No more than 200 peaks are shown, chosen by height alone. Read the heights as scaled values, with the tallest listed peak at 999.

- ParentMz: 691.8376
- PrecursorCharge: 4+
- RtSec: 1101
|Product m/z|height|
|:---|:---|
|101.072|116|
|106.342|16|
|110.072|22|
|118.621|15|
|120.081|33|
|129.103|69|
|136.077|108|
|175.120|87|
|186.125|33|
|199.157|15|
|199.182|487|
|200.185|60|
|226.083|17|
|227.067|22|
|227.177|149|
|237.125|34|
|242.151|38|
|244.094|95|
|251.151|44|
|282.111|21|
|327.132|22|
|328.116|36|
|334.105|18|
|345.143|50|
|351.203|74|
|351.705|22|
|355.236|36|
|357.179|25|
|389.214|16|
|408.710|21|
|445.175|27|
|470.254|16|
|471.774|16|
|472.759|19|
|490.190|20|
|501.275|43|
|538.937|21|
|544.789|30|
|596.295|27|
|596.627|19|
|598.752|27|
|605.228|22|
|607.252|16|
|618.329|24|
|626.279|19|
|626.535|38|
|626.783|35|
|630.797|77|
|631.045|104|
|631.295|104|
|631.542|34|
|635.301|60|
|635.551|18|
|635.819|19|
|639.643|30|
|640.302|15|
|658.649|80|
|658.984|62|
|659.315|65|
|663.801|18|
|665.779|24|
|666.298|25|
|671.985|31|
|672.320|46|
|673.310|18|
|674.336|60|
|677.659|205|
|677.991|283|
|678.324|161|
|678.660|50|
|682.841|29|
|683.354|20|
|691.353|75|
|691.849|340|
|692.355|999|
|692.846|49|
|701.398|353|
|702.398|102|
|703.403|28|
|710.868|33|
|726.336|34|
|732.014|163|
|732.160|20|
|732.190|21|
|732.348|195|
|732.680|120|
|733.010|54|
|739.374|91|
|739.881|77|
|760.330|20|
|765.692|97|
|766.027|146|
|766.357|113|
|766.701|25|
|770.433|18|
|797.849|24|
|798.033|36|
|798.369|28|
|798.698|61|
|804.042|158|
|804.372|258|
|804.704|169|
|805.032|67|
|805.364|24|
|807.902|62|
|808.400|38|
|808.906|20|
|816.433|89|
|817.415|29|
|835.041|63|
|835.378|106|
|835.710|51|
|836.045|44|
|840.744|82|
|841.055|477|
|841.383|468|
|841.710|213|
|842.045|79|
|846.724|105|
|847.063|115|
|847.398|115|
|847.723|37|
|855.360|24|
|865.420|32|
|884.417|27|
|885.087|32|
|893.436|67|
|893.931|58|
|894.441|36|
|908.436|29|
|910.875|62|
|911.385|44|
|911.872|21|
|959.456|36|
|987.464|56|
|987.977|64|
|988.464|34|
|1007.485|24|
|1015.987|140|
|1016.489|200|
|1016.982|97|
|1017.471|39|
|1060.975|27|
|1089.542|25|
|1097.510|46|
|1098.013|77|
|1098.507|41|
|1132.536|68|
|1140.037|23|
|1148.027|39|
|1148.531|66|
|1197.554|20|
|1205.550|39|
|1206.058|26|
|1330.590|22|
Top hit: IIQDTYGGMGNHGGGAFSGKDPSKVDR (confidence 99%)
Chemical formula: C117H182N36O40S
Mass error: +6.4 ppm
Explained intensity: 55%
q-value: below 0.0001
Protein: S-adenosylmethionine synthase (metK, A0A4P6HGM5)
Residues: 251-277
Order not shown by the fragments: G10-N11, G14-A16, P22-K24, V25-D26
Peak labels:
- Q immonium, 101.072
- H immonium, 110.072
- F immonium, 120.081
- Y immonium, 136.077
- y1, 175.120
- int(GK), 186.125
- a2, 199.182
- a2 isotope, 200.185
- b2, 227.177
- int(IQ), 242.151
- int(QD), 244.094
- int(QDT-H2O), 327.132
- int(QDT), 345.143
- y6++, 351.203
- y6++ isotope, 351.705
- b3, 355.236
- int(IQD), 357.179
- y3, 389.214
- y7++, 408.710
- y8++, 472.759
- y9++, 501.275
- y16+++, 538.937
- y10++, 544.789
- y11++, 618.329
- b12-H2O++, 635.301
- y19+++, 639.643
- y20+++, 658.649
- y20+++ isotope, 658.984
- y20+++ 2nd isotope, 659.315
- b13-H2O++, 663.801
- y21+++, 677.659
- y21+++ isotope, 677.991
- y21+++ 2nd isotope, 678.324
- y21+++ 3rd isotope, 678.660
- y6, 701.398
- y6 isotope, 702.398
- y6 2nd isotope, 703.403
- y14++, 710.868
- y22+++, 732.014
- y22+++ isotope, 732.348
- y22+++ 2nd isotope, 732.680
- y22+++ 3rd isotope, 733.010
- y15++, 739.374
- y15++ isotope, 739.881
- y23+++, 765.692
- y23+++ isotope, 766.027
- y23+++ 2nd isotope, 766.357
- y24+++, 804.042
- y24+++ isotope, 804.372
- y24+++ 2nd isotope, 804.704
- y24+++ 3rd isotope, 805.032
- y16++, 807.902
- y16++ isotope, 808.400
- y16++ 2nd isotope, 808.906
- y7, 816.433
- y25+++, 846.724
- y25+++ isotope, 847.063
- y25+++ 2nd isotope, 847.398
- y26+++, 884.417
- y18++, 893.436
- y18++ isotope, 893.931
- y20++, 987.464
- y21-NH3++, 1007.485
- y21++, 1015.987
- y21++ isotope, 1016.489
- y21++ 2nd isotope, 1016.982
- y22++, 1097.510
- y22++ isotope, 1098.013
- y22++ 2nd isotope, 1098.507
- b11-H2O, 1132.536
- y23++, 1148.027
- y23++ isotope, 1148.531
- y24++, 1205.550
- y24++ isotope, 1206.058

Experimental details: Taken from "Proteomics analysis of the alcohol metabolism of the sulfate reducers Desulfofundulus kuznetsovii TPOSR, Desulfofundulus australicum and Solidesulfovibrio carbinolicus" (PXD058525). The proteins were cleaved with trypsin. Mass spectrometer: Orbitrap Exploris 480. Fragmentation method: HCD.